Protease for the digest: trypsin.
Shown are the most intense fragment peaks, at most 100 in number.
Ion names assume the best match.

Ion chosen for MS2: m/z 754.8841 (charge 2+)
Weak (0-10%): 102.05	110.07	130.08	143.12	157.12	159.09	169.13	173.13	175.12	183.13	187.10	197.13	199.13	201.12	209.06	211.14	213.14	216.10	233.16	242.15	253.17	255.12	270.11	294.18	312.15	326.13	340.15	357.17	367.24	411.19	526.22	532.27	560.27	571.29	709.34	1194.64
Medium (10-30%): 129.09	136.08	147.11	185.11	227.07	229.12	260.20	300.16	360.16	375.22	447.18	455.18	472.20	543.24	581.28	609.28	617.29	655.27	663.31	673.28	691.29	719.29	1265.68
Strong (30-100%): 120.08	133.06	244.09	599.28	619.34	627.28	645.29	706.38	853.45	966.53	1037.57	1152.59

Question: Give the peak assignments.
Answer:
147.11: y1
260.20: y2
375.22: y3
619.34: y5
706.38: y6
853.45: y7
966.53: y8
1037.57: y9
1152.59: y10
1265.68: y11
244.09: b2
357.17: b3
472.20: b4
543.24: b5
130.08: y1-NH3
340.15: b3-NH3
455.18: b4-NH3
526.22: b5-NH3
216.10: a2
242.15: internal-QL
300.16: internal-LDA
360.16: internal-PFD
447.18: internal-SPFD
120.08: F immonium

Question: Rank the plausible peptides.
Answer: DQLDALFSPFDLK
Chance of being right: 0.99

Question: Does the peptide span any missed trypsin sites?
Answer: None present.

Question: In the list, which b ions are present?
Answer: b2, b3, b4 and b5.